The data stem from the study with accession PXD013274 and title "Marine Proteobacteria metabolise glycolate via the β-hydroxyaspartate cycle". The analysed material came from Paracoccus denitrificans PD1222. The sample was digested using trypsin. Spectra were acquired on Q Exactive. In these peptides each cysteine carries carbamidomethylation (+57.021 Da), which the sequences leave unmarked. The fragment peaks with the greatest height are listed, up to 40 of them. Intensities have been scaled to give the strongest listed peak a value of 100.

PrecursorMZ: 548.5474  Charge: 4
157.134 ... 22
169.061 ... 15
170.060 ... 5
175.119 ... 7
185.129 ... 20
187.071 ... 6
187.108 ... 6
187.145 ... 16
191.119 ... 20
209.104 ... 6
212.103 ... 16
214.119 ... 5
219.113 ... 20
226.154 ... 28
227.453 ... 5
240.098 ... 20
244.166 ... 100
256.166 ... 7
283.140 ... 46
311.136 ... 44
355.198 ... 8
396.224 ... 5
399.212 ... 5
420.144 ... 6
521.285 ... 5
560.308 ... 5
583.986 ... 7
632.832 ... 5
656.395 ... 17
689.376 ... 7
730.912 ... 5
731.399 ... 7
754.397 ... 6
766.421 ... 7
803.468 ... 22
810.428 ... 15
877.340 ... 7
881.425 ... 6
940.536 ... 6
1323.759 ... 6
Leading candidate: EGAAIAFAHGLNVHFGLIEPK (confidence 99%)
Modified residues: none | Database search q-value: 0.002 | Source protein: Ketol-acid reductoisomerase (NADP(+)) (ilvC, A1B2W3) | Location: 100-120 | Neutral mass: 2190.160 Da | Stretches of unproven order: E1-G2, A3-I5, G10-V13, G16-I18, P20-K21
Ions assigned: 244.166 (y2) | 311.136 (b4-H2O) | 226.154 (y2-H2O) | 803.468 (y7) | 157.134 (int. AI-CO) | 191.119 (int. AF-CO) | 185.129 (int. AI) | 219.113 (int. AF) | 240.098 (b3-H2O) | 656.395 (y6) | 169.061 (b2-H2O) | 355.198 (y3-H2O) | 766.421 (y14(2+)) | 256.166 (int. AAI) | 583.986 (y16(3+)) | 187.071 (b2) | 187.108 (y3(2+)) | 1323.759 (y12) | 209.104 (int. AH) | 940.536 (y8) | 730.912 (y13(2+)) | 560.308 (y15(3+)) | 214.119 (int. NV)